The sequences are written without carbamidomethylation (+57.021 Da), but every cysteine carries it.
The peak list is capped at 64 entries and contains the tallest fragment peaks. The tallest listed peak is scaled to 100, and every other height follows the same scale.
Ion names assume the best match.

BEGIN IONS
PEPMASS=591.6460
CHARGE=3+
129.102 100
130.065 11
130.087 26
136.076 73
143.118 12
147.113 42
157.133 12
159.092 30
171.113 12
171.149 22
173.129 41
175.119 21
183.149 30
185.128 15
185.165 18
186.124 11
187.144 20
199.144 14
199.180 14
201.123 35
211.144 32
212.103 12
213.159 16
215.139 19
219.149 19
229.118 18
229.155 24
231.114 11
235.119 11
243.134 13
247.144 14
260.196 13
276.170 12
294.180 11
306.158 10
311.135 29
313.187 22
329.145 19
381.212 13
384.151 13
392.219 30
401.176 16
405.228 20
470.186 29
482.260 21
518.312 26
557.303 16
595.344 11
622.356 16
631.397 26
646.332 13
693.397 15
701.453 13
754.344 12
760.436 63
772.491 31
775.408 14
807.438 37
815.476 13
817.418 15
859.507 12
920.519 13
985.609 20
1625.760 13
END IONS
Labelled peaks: [(147.113, "y1 +K"), (260.196, "y2 +I"), (622.356, "y5 +SQF"), (693.397, "y6 +A"), (807.438, "y7 +N"), (920.519, "y8 +L"), (247.144, "b2 +VF"), (754.344, "b7"), (129.102, "y1-H2O"), (130.087, "y1-NH3"), (219.149, "a2"), (401.176, "internal NASQ"), (136.076, "immonium Y")]
Proposed sequence: VFYGASEVLNASQFIK, 0.99
PTMs: none | Calculated monoisotopic mass: 1771.9145 Da | Precursor error: +0.9 ppm | Intensity explained: 29% | Bonds covered: 8 of 15 | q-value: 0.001 | Species: Nematostella vectensis | Neutral mass: 1771.916 Da | Residues whose order the peaks leave open: V1-F2, Y3-E7, S12-F14

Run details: Species: Nematostella vectensis. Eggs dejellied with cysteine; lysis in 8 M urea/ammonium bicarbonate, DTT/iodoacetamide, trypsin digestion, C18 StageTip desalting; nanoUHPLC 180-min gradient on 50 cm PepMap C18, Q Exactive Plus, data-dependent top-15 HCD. The proteins were cleaved with trypsin. Fragment m/z values are singly charged equivalents where a charge could be assigned, and as recorded otherwise.